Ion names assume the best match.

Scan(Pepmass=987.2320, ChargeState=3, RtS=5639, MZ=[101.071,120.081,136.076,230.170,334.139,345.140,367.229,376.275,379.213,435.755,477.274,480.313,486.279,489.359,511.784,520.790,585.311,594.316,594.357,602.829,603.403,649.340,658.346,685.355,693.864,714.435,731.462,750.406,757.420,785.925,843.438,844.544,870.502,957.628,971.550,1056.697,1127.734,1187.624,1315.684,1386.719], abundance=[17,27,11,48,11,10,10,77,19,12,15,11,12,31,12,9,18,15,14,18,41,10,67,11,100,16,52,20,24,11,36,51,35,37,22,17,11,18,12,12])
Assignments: 376.275 -> y1+, 489.359 -> y2+, 603.403 -> y3+, 731.462 -> y4+, 844.544 -> y5+, 957.628 -> y6+, 1056.697 -> y7+, 1127.734 -> y8+, 367.229 -> b1+, 480.313 -> b2+, 594.357 -> b3+, 757.420 -> b4+, 379.213 -> b4++, 870.502 -> b5+, 435.755 -> b5++, 971.550 -> b6+, 486.279 -> b6++, 1187.624 -> b8+, 594.316 -> b8++, 1315.684 -> b9+, 658.346 -> b9++, 1386.719 -> b10+, 693.864 -> b10++, 750.406 -> b11++, 785.925 -> b12++, 843.438 -> b13++, 714.435 -> y4-NH3+, 477.274 -> b6-H2O++, 520.790 -> b7-H2O++, 585.311 -> b8-H2O++, 649.340 -> b9-H2O++, 685.355 -> b10-NH3++, 334.139 -> int(ADF), 345.140 -> int(SEQ), 101.071 -> imm Q, 120.081 -> imm F, 136.076 -> imm Y, 230.170 -> whole tag
Top hit: [TMT6plex]-HLNYLTSEQALADFAVLIQNLK[TMT6plex] (confidence 99%)
Mods: a TMT 6/10/11-plex tag on the N-terminus and a TMT 6/10/11-plex tag on K22 | Formula: C130[13C]8H221N31[15N]2O38 | Calculated monoisotopic mass: 2958.6584 Da | Matched intensity: 97% | Source protein: Lysosomal Pro-X carboxypeptidase (PRCP, A0A669EIA6) | Position in protein: 116-137 | Species: Oreochromis niloticus

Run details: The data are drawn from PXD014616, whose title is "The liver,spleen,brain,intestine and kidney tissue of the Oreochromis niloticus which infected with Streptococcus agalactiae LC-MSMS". Source species: Oreochromis niloticus niloticus. Tissue lysis in urea/SDS, reduction, alkylation, trypsin digestion, TMT labelling, pooling, high-pH reversed-phase fractionation, then nanoLC C18 with Q Exactive MS/MS (m/z 350-1300). The sample: fraction: 10. Cleavage enzyme: trypsin. The spectra come from Q Exactive, and fragmentation was by HCD.